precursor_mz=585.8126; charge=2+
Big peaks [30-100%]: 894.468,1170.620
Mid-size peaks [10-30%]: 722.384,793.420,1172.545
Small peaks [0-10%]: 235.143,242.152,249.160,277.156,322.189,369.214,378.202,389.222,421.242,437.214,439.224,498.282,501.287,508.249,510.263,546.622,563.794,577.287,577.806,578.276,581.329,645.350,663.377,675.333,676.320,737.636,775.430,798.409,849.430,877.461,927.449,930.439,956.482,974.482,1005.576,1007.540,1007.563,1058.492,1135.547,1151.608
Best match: YITAK(hib)ADFR (90%)
Modified residues: hydroxyisobutyrylation on K5; Chemical formula: C54H83N13O16; Monoisotopic mass: 1169.6081 Da; Error: +2.2 ppm; Explained intensity: 77%; Bond coverage: 7 of 8; From protein: Transcription elongation regulator 1 (Tcerg1, Q8CGF7); Residues: 1014-1022; Organism: Mus musculus; Stretches of unproven order: F8-R9
Annotation: 322.189 [y2+]; 437.214 [y3+]; 508.249 [y4+]; 722.384 [y5+]; 793.420 [y6+]; 894.468 [y7+]; 1007.563 [y8+]; 277.156 [b2+]; 378.202 [b3+]; 663.377 [b5+]; 849.430 [b7+]; 439.224 [y7-NH3++]; 645.350 [b5-H2O+]; 249.160 [a2+]; 577.287 [precursor-NH3++]; 1170.620 [precursor+]

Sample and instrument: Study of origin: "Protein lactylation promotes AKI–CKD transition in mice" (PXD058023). This one is from Mus musculus. Recorded for this sample: material: kidney. Digest: trypsin. Spectra were acquired on timsTOF Pro. The software merged each recognised isotope cluster into one peak at charge 1.